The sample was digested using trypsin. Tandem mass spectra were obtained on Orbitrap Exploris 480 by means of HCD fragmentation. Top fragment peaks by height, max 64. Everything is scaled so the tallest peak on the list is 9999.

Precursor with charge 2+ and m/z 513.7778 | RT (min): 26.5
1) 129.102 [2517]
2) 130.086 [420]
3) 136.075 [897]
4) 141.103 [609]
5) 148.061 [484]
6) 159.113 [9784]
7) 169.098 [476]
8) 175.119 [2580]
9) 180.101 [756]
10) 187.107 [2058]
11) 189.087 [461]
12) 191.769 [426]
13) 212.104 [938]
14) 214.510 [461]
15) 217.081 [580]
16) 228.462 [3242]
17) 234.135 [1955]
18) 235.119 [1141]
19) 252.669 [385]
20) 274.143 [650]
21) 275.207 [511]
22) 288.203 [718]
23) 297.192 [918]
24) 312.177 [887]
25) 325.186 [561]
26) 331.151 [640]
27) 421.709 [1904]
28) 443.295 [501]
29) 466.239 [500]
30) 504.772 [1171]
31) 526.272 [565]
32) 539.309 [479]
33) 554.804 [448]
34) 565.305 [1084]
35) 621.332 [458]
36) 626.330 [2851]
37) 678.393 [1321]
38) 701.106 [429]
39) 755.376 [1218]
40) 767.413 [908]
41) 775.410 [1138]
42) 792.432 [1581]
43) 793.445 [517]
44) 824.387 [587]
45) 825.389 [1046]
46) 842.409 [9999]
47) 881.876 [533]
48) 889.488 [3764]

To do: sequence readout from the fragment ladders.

The precursor, m/z 513.7778 with charge state 2+, has neutral mass 1025.541 Da.

y ladder from the C-terminus, baseline water + proton = 19.018:
y1 175.119: +156.101 = R
y3 466.239: +291.120 = perhaps Q + Y (order unknown)
y4 565.305: +99.066 = V
y5 678.393: +113.088 = L/I
y6 792.432: +114.039 = N
y7 889.488: +97.056 = P
MH+ minus the last y ion: 137.06 = H

So far the sequence reads HPNLV<291.120>R, with masses in place of the unread parts. L is written for L/I.

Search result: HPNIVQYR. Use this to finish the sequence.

291.120: QY, 291.122 by calculation
Whole peptide: calculated 1025.541 Da, measured 1025.541.

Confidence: almost certain
Peak annotations: Y immonium at 136.075, y1 at 175.119, b2 at 235.119, internal PNI at 325.186, b3-H2O at 331.151, y3 at 466.239, prec-H2O(2+) at 504.772, y4 at 565.305, y5 at 678.393, y6-NH3 at 775.410, y6 at 792.432, y7 at 889.488